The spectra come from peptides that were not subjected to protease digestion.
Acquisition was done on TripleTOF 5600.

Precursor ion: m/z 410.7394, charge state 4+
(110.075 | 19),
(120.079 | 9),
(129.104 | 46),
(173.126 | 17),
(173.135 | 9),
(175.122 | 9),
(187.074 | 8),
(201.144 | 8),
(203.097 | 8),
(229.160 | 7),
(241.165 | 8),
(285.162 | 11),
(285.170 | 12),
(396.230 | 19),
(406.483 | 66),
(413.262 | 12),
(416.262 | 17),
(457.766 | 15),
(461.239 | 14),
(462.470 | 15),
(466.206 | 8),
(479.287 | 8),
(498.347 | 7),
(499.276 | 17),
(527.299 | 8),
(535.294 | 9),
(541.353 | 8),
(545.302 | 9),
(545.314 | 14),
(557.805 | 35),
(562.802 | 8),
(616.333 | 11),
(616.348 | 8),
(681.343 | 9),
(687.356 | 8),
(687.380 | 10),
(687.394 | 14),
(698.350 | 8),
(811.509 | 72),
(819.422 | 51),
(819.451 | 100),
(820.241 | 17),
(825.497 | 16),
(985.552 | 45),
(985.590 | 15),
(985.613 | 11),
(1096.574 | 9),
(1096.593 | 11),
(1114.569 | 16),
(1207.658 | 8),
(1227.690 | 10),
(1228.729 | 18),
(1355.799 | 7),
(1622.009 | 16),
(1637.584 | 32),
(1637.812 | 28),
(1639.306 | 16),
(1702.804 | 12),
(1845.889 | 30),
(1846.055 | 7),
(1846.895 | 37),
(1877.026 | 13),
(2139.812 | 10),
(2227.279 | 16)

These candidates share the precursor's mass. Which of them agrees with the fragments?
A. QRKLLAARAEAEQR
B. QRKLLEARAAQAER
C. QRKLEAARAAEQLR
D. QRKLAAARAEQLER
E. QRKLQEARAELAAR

The peptide is QRKLEAARAAEQLR (C).

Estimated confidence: 0.99
Assignments: {"175.122": "y1", "285.170": "b2", "396.230": "b3-NH3", "406.483": "p-NH3++++", "413.262": "b3", "416.262": "y3", "457.766": "y8++", "527.299": "y4-H2O", "545.302": "y4", "557.805": "y10++", "616.348": "y5", "687.380": "y6", "825.497": "y7-H2O", "985.552": "y9", "1096.593": "y10-H2O", "1114.569": "y10", "1207.658": "b11-NH3", "1227.690": "y11", "1355.799": "y12"}